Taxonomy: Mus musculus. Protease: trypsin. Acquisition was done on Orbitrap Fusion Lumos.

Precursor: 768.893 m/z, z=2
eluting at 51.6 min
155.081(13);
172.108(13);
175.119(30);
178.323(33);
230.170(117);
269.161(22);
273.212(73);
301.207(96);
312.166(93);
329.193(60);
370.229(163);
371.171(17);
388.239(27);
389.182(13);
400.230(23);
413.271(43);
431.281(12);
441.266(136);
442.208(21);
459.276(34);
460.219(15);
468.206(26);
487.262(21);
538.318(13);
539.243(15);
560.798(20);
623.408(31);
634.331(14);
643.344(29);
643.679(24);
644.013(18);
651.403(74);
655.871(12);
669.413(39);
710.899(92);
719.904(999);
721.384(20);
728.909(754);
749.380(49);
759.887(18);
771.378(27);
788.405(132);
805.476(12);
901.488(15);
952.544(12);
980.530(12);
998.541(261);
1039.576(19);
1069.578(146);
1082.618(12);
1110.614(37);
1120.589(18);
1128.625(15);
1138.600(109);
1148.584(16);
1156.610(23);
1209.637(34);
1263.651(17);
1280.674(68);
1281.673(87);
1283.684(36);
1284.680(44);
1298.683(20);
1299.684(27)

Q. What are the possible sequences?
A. (+229.16)-AS(+79.97)APLPGFSAPGR - secure

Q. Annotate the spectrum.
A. y1 at 175.119; y3 at 329.193; y4 at 400.230; y5 at 487.262; y6 at 634.331; y8 at 788.405; y9 at 901.488; y10 at 998.541; y11 at 1069.578; b1 at 301.207; b2 at 468.206; b3 at 539.243; b5 at 749.380; y3-NH3 at 312.166; y8-NH3 at 771.378; y10-H2O at 980.530; y12-H3PO4 at 1138.600; b2-H3PO4 at 370.229; b3-H3PO4 at 441.266; b4-H3PO4 at 538.318; b5-H3PO4 at 651.403; b7-H3PO4 at 805.476; b8-H3PO4 at 952.544; b9-H3PO4 at 1039.576; b10-H3PO4 at 1110.614; a1 at 273.212; a5 at 721.384; parent-H3PO4++ at 719.904; parent-H2O++ at 759.887; internal-PG at 155.081; internal-PGFS at 389.182; internal-PGFSA at 460.219; intact tag at 230.170

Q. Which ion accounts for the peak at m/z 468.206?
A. It is b2 at m/z 468.206: the first 2 residues (AS), charge 1+.

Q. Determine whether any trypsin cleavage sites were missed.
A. No missed cleavages.